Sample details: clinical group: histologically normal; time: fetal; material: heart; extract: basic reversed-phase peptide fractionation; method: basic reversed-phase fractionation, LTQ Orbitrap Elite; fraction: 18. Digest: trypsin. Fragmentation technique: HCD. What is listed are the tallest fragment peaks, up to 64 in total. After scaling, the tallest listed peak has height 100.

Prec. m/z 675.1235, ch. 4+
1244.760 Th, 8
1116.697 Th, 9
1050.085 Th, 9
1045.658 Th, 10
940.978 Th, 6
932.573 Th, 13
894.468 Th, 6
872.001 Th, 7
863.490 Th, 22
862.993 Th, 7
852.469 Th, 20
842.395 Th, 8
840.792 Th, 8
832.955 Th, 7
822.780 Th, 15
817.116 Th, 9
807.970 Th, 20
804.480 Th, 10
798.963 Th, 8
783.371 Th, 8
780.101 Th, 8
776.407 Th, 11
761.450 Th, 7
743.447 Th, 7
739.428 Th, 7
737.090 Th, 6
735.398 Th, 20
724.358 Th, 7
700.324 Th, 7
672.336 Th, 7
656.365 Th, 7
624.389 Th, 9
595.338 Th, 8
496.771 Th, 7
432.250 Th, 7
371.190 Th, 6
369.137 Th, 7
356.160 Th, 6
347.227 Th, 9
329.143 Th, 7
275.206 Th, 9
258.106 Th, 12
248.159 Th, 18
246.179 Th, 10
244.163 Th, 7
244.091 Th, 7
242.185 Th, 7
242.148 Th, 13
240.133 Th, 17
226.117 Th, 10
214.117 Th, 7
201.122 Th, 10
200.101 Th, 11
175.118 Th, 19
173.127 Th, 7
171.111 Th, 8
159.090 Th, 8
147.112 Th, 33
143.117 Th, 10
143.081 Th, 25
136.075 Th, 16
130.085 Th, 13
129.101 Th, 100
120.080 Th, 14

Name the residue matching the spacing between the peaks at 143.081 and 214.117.
The gap equals 71.036 and corresponds to alanine (A), which has a residue mass of 71.037.

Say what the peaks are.
147.112 is y1, 248.159 is y2, 347.227 is y3, 804.480 is y7, 932.573 is y8, 1045.658 is y9, 1116.697 is y10, 1244.760 is y11, 743.447 is y13^2, 807.970 is y14^2, 872.001 is y15^2, 1050.085 is y18^2, 852.469 is y22^3, 143.081 is b1, 214.117 is b2, 842.395 is b7, 129.101 is y1-H2O, 130.085 is y1-NH3, 798.963 is y14-H2O^2, 862.993 is y15-H2O^2, 863.490 is y15-NH3^2, 329.143 is int. AQE, 371.190 is int. LQE

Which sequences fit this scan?
[Carbamyl]-VAQEKDQLQEQLQALKESLKVTK, almost certain

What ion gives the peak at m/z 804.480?
mz=804.480; ion=y7; description=the last 7 residues (ESLKVTK), charge 1+

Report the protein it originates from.
Nuclear mitotic apparatus protein 1 (NUMA1, Q14980), residues 693 to 715.